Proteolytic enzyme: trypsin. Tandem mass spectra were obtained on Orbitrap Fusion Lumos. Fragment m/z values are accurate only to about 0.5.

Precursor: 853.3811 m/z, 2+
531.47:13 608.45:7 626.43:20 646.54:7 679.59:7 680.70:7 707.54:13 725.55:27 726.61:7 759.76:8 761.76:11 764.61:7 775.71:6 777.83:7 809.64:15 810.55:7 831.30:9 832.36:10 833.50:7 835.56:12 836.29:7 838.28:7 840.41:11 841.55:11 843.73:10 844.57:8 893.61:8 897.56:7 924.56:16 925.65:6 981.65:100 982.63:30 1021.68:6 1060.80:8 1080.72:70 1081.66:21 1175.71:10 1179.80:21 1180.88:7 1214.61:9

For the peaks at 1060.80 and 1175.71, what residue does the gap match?
The separation is 114.91, consistent with aspartate (D) at residue mass 115.03.

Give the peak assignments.
531.47 y5; 646.54 y6; 809.64 y7; 924.56 y8; 981.65 y9; 1080.72 y10; 1179.80 y11; 626.43 b5; 725.55 b6; 897.56 b8; 1060.80 b9; 1175.71 b10; 608.45 b5-H2O; 707.54 b6-H2O; 764.61 b7-H2O; 726.61 b6 13C; 810.55 y7 13C; 925.65 y8 13C; 982.63 y9 13C; 1081.66 y10 13C; 1180.88 y11 13C

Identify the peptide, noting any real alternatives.
FDTYVVGDYDPASEK
How sure: 99%